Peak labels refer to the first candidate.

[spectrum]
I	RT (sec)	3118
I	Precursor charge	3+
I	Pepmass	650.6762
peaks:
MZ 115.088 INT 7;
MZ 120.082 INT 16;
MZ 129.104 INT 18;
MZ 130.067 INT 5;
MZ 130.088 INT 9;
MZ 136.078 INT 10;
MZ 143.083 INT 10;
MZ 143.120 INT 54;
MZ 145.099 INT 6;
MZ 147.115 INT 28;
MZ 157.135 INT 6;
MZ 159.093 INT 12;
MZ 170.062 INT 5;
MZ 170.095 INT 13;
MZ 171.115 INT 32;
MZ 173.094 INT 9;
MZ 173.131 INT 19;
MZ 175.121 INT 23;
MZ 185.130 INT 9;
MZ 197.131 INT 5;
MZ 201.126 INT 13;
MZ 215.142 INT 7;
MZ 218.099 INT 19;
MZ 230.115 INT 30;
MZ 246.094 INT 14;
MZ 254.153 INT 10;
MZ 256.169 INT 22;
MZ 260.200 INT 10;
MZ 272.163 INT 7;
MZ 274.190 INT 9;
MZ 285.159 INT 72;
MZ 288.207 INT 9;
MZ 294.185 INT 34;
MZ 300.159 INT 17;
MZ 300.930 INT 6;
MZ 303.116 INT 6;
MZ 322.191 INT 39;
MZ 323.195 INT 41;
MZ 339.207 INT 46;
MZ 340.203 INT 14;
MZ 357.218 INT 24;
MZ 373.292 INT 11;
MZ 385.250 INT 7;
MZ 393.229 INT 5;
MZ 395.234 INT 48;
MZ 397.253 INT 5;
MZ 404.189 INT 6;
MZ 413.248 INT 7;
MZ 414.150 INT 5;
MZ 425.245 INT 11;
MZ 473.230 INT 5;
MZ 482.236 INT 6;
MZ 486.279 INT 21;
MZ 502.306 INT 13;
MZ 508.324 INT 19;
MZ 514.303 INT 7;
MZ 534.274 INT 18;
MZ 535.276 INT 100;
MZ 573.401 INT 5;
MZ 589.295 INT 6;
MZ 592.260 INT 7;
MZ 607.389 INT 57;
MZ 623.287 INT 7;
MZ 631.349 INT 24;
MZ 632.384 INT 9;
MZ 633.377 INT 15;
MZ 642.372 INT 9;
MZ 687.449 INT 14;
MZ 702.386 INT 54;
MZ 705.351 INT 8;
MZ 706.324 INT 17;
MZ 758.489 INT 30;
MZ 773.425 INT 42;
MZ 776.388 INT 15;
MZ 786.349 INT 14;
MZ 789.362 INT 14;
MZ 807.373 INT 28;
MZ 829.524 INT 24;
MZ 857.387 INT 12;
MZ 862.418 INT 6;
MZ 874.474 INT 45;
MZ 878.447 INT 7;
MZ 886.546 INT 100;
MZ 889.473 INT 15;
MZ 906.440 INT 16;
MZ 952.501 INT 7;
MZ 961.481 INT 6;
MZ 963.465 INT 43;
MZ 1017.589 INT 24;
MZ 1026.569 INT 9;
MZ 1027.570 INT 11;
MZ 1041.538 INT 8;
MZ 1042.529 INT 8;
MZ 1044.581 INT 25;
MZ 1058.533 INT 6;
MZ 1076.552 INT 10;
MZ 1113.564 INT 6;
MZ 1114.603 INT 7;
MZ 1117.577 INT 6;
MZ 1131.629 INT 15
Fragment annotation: {"y1": 175.121, "y2": 274.190, "y4": 502.306, "y5": 631.349, "y6": 702.386, "y7": 773.425, "y8": 874.474, "y10": 1044.581, "b6": 706.324, "b7": 807.373, "b7^2+": 404.189, "b8": 906.440, "b9": 963.465, "b9^2+": 482.236, "b10": 1076.552, "y10-18": 1026.569, "b7-18": 789.362, "b9-18^2+": 473.230, "b10-18": 1058.533, "a8": 878.447, "GLT-18 internal": 254.153, "GLT internal": 272.163, "LTAA internal": 357.218, "imm(F)": 120.082, "y10-18 iso1": 1027.570}
Candidate: SREAFDTVGLTAAEEVVR - firm, 99%
Mods: none | Theoretical neutral mass: 1948.9854 Da | Error: +10.9 ppm | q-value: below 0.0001
Likely co-fragmented peptide: GINMGAANSILIK (2+), giving y1 147.115, b2 171.115, y2 260.200, b3 285.159, y5 573.401, y6 687.449, y7 758.489, y8 829.524, y9 886.546, y10 1017.589, y11 1131.629

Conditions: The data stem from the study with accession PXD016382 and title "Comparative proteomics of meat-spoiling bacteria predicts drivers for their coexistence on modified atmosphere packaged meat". Recorded for this sample: material: bacterial cells; medium: meat simulation medium; time: exponential growth phase. Cleavage enzyme: trypsin. The measurements used Q Exactive HF-X as the mass spectrometer and HCD for fragmentation.